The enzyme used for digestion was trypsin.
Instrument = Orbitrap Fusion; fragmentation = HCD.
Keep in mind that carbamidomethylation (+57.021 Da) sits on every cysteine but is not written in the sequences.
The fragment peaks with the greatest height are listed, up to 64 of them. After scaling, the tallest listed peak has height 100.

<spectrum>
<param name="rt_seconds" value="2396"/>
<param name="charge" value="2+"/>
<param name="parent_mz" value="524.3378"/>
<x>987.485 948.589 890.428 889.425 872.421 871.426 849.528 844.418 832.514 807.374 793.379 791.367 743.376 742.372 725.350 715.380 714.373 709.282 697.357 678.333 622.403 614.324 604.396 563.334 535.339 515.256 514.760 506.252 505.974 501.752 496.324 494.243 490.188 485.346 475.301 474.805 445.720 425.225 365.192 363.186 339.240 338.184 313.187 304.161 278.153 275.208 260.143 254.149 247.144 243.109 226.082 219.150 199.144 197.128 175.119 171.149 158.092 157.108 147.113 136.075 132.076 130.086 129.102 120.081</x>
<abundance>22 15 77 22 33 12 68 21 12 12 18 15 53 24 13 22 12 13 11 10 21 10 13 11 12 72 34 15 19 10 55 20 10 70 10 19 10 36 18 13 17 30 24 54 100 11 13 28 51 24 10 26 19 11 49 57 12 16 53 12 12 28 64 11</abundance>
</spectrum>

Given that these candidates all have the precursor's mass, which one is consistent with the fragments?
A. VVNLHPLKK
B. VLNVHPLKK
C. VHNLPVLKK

Option A, VVNLHPLKK. For the b and y ions, the match counts are 10 for A, 7 for B and 4 for C.

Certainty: 0.99
Ion assignments: y1-H2O 129.102, y1-NH3 130.086, y1 147.113, a2 171.149, b2 199.144, y2 275.208, b3 313.187, int. PLK 339.240, int. NLH 365.192, y8++ 474.805, y4 485.346, a5 535.339, b5 563.334, y5 622.403, y7-NH3 832.514, y7 849.528, y8 948.589